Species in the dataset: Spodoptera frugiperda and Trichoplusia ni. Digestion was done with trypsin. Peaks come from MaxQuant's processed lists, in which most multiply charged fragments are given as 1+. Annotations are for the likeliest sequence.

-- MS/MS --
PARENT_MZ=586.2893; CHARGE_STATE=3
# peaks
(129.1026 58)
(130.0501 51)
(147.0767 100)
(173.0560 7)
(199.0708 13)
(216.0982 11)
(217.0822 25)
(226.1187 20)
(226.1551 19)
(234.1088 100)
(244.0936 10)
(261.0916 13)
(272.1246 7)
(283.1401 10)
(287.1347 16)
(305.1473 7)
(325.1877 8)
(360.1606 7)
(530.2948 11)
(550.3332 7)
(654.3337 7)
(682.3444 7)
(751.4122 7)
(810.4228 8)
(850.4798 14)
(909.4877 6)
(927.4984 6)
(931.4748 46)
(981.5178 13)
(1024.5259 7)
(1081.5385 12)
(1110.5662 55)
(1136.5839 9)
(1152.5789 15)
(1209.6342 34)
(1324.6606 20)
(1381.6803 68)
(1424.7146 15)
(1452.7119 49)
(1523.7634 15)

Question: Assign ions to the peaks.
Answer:
* 147.08 = y1
* 234.11 = y2
* 305.15 = y3
* 173.06 = b2
* 751.41 = b7
* 850.48 = b8
* 981.52 = b9
* 1110.57 = b10
* 1209.63 = b11
* 1324.66 = b12
* 1381.68 = b13
* 1452.71 = b14
* 1523.76 = b15
* 130.05 = y1-NH3
* 216.10 = y2-H2O
* 217.08 = y2-NH3
* 287.13 = y3-H2O
* 283.14 = b3-H2O
* 682.34 = b13-H2O^2+
* 1424.71 = a14
* 226.12 = internal PQ
* 226.16 = internal KP
* 244.09 = internal DGA
* 261.09 = internal ME
* 272.12 = internal VDG
* 325.19 = internal PQV
* 360.16 = internal VME
* 550.33 = internal PKPQV

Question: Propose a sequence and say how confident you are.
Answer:
- GDKPKPQVMEVDGAASQ - 99%

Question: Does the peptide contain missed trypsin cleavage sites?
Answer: It has none.